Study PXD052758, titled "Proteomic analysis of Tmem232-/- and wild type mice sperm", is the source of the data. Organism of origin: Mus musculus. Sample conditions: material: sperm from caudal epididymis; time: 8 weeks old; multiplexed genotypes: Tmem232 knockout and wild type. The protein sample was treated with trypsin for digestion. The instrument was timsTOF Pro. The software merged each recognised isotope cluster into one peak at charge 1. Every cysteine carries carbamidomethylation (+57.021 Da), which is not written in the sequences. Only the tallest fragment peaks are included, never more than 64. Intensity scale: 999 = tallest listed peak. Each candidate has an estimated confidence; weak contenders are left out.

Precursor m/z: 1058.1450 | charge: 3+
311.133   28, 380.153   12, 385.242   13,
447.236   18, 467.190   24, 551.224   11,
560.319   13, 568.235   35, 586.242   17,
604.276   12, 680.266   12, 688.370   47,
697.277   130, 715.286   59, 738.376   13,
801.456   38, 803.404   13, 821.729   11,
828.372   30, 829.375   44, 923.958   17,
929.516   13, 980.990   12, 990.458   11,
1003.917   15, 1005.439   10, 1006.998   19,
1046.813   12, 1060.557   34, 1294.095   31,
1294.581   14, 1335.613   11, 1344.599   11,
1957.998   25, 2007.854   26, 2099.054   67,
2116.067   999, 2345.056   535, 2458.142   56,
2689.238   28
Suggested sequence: [-17.0265]-QAQSSTEIPLQAESGQGTEEEAAKDGEENR, 60%
Neutral mass: 3171.413 Da
Peaks accounted for: y5 (604.276), y19^2 (1003.917), y22 (2345.056), y23 (2458.142), y24^2 (1294.095), y25^2 (1344.599), b3 (311.133), b6 (586.242), b7 (715.286), b8 (828.372), y7-H2O (829.375), y25-H2O^2 (1335.613), b4-H2O (380.153), b5-H2O (467.190), b6-H2O (568.235), b7-H2O (697.277)